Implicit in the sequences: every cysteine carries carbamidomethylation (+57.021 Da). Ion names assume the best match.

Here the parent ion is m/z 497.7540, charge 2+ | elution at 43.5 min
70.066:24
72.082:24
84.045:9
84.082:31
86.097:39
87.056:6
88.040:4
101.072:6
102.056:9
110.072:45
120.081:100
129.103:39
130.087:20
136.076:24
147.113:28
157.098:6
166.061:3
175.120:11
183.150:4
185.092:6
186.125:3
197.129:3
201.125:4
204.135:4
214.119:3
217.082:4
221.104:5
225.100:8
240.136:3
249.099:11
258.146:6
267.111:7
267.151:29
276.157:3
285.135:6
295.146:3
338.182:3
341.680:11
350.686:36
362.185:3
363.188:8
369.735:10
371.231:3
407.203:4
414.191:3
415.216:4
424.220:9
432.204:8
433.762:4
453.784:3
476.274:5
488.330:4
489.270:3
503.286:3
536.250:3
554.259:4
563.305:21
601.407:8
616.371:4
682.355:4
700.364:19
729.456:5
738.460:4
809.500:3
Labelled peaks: 120.081 -> F immonium, 110.072 -> H immonium, 129.103 -> y1-H2O, 86.097 -> L/I immonium, 350.686 -> y6^2, 84.082 -> K-NH3 immonium, 267.151 -> a2, 147.113 -> y1, 563.305 -> y5, 130.087 -> y1-NH3, 700.364 -> y6, 341.680 -> y6-H2O^2, 102.056 -> E immonium, 84.045 -> E-H2O immonium, 424.220 -> y7^2, 225.100 -> internal HS, 432.204 -> b3, 363.188 -> y3, 285.135 -> internal FH, 258.146 -> y2-H2O, 476.274 -> y4, 682.355 -> y6-H2O, 201.125 -> internal SL, 415.216 -> y7-H2O^2, 217.082 -> internal SE, 414.191 -> b3-H2O, 338.182 -> internal HSL, 276.157 -> y2, 295.146 -> b2
Best candidate: FFHSLSEK (almost certain, 99%)
Mass error: +1.5 ppm
Intensity explained: 69%
Specificity: one end was not made by the enzyme

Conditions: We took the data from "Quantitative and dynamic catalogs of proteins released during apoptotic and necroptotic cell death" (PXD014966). In terms of species, the sample is from Homo sapiens. Sample conditions: time: 3 h; method: label-free. Proteolysis was carried out with trypsin. Acquired with HCD fragmentation.